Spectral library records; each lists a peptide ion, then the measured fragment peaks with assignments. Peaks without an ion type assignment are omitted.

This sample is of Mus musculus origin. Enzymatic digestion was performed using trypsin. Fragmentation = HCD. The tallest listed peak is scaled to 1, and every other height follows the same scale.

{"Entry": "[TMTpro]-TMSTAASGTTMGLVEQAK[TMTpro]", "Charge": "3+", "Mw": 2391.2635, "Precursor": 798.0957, "Mz": [229.118, 290.117, 305.214, 406.262, 451.321, 522.358, 537.304, 624.335, 632.407, 633.389, 650.416, 707.372, 725.383, 761.448, 778.409, 779.459, 796.420, 867.457, 878.527, 936.478, 954.490, 991.609, 993.501, 1011.511, 1048.633, 1094.548, 1112.558, 1179.672, 1195.595, 1213.606, 1344.647, 1401.672, 1514.753], "y": [0.080, 0.077, 0.065, 0.086, 0.977, 0.914, 0.104, 0.113, 0.060, 0.184, 0.501, 0.125, 0.249, 0.231, 0.057, 1.000, 0.577, 0.861, 0.555, 0.095, 0.327, 0.092, 0.070, 0.205, 0.302, 0.086, 0.219, 0.076, 0.144, 0.131, 0.070, 0.184, 0.101], "ion": ["int(VE)", "int(TMG)", "cleaved tag", "b1", "y1", "y2", "b2", "b3", "y3-H2O", "y3-NH3", "y3", "b4-H2O", "b4", "y4-H2O", "b5-H2O", "y4", "b5", "b6", "y5", "b7-H2O", "b7", "y6", "b8-H2O", "b8", "y7", "b9-H2O", "b9", "y8", "b10-H2O", "b10", "b11", "b12", "b13"]}
Match probability: 99%

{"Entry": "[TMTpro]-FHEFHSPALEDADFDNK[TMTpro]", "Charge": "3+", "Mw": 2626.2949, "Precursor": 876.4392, "Mz": [120.081, 141.103, 169.097, 225.099, 256.130, 305.215, 359.696, 451.320, 452.283, 501.760, 526.255, 536.270, 545.276, 565.363, 589.343, 629.320, 680.389, 685.866, 686.367, 690.390, 718.385, 769.884, 807.898, 827.458, 837.463, 865.452, 891.929, 900.930, 942.486, 974.522, 1002.513, 1013.520, 1061.555, 1071.535, 1089.548, 1128.550, 1257.593, 1538.774], "y": [0.136, 0.200, 0.274, 0.190, 0.169, 0.445, 0.258, 0.717, 0.437, 0.420, 0.159, 0.324, 0.755, 0.849, 0.365, 0.461, 0.597, 0.161, 0.183, 0.178, 0.842, 0.218, 0.419, 0.786, 0.206, 1.000, 0.138, 0.240, 0.471, 0.225, 0.592, 0.500, 0.165, 0.269, 0.455, 0.493, 0.447, 0.515], "ion": ["imm. F", "int(PA-CO)", "int(PA)", "int(HS)", "int(SPA)", "cleaved tag", "b3²⁺", "y1", "b1", "b5²⁺", "int(PALED)", "b6-H2O²⁺", "b6²⁺", "y2", "b2", "b8²⁺", "y3", "b9²⁺", "b9²⁺+i", "a3", "b3", "y11²⁺", "b11²⁺", "y4", "a4", "b4", "b13-H2O²⁺", "b13²⁺", "y5", "a5", "b5", "y6", "a6", "b6-H2O", "b6", "y7", "y8", "y11"]}
Match probability: 99%

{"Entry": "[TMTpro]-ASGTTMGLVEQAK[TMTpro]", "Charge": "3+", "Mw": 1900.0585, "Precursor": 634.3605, "Mz": [189.069, 201.123, 229.118, 240.098, 258.109, 261.683, 270.181, 290.117, 305.215, 325.712, 357.177, 376.252, 451.321, 463.285, 520.306, 522.358, 603.343, 621.353, 632.408, 650.416, 704.391, 722.401, 761.449, 762.432, 779.459, 825.446, 835.432, 853.442, 861.500, 878.528, 892.451, 910.463, 995.552, 1023.547, 1048.635, 1122.615, 1251.660], "y": [0.020, 0.044, 0.086, 0.114, 0.037, 0.019, 0.019, 0.022, 0.037, 0.021, 0.033, 0.055, 0.599, 0.023, 0.028, 0.570, 0.032, 0.089, 0.027, 0.253, 0.141, 0.323, 0.104, 0.038, 0.452, 0.022, 0.034, 0.136, 0.022, 0.131, 0.027, 1.000, 0.083, 0.457, 0.020, 0.141, 0.070], "ion": ["int(MG)", "int(VE-CO)", "int(VE)", "int(EQ-H2O)", "int(EQ)", "y2²⁺", "int(GLV)", "int(TMG)", "cleaved tag", "y3²⁺", "int(VEQ)", "b1", "y1", "b2", "b3", "y2", "b4-H2O", "b4", "y3-H2O", "y3", "b5-H2O", "b5", "y4-H2O", "y4-NH3", "y4", "a6", "b6-H2O", "b6", "y5-NH3", "y5", "b7-H2O", "b7", "a8", "b8", "y7", "b9", "b10"]}
Match probability: 99%

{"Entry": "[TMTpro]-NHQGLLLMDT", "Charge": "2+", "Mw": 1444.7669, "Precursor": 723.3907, "Mz": [120.066, 186.087, 199.181, 217.082, 217.137, 219.080, 227.176, 235.092, 245.132, 247.075, 284.197, 299.172, 348.123, 360.159, 366.132, 397.281, 418.739, 419.231, 419.258, 427.744, 473.243, 475.281, 475.773, 484.287, 528.322, 532.316, 540.829, 556.317, 606.349, 654.856, 655.349, 656.380, 663.862, 684.376, 741.397, 826.485, 854.480, 939.573, 967.565, 1080.649], "y": [0.012, 0.018, 0.039, 0.052, 0.036, 0.013, 0.039, 0.048, 0.029, 0.048, 0.040, 0.036, 0.029, 0.029, 0.021, 0.012, 0.016, 0.059, 0.107, 1.000, 0.012, 0.013, 0.059, 0.770, 0.065, 0.015, 0.242, 0.233, 0.017, 0.012, 0.013, 0.017, 0.116, 0.106, 0.081, 0.060, 0.158, 0.027, 0.119, 0.055], "ion": ["y1", "int(QG)", "int(LL-CO)", "y2-H2O", "int(LM-CO)", "int(MD-CO)", "int(LL)", "y2", "int(LM)", "int(MD)", "int(GLL)", "int(QGL)", "y3-H2O", "int(LMD)", "y3", "int(GLLL)", "b5-H2O²⁺", "b5-NH3²⁺", "b1", "b5²⁺", "int(LLMD)", "b6-H2O²⁺", "b6-NH3²⁺", "b6²⁺", "a2", "b7-NH3²⁺", "b7²⁺", "b2", "b8²⁺", "b9-H2O²⁺", "b9-NH3²⁺", "a3", "b9²⁺", "b3", "b4", "a5", "b5", "a6", "b6", "b7"]}
Match probability: 99%

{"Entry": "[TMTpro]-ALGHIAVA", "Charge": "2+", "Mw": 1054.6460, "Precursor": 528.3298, "Mz": [157.134, 171.113, 185.129, 189.123, 342.212, 376.252, 398.754, 425.267, 434.272, 483.807, 489.336, 519.325, 546.357, 655.421, 683.416, 796.501], "y": [0.011, 0.020, 0.022, 0.029, 1.000, 0.025, 0.441, 0.011, 0.629, 0.091, 0.036, 0.011, 0.330, 0.045, 0.284, 0.016], "ion": ["int(IA-CO)", "y2-H2O", "int(IA)", "y2", "b4²⁺", "b1", "b5²⁺", "b6-H2O²⁺", "b6²⁺", "b7²⁺", "b2", "p-H2O²⁺", "b3", "a4", "b4", "b5"]}
Match probability: 99%

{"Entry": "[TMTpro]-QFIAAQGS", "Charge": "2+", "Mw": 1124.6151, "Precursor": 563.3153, "Mz": [120.081, 143.082, 145.061, 158.092, 163.071, 186.087, 200.103, 257.125, 271.140, 273.120, 274.103, 291.130, 305.215, 344.156, 345.140, 362.167, 405.278, 433.273, 552.346, 554.311, 580.342, 665.431, 693.426, 736.466, 764.463, 807.506, 835.500, 963.560], "y": [0.154, 0.110, 0.123, 0.022, 0.048, 0.052, 0.219, 0.030, 0.052, 0.248, 0.070, 0.087, 0.035, 0.027, 0.037, 0.027, 0.021, 0.326, 0.062, 0.051, 1.000, 0.115, 0.833, 0.038, 0.999, 0.045, 0.512, 0.081], "ion": ["imm. F", "int(AA)", "y2-H2O", "int(QG-CO)", "y2", "int(QG)", "int(AQ)", "int(AQG)", "int(AAQ)", "y3-H2O", "y3-NH3", "y3", "cleaved tag", "y4-H2O", "y4-NH3", "y4", "a1", "b1", "a2", "p-H2O²⁺", "b2", "a3", "b3", "a4", "b4", "a5", "b5", "b6"]}
Match probability: 99%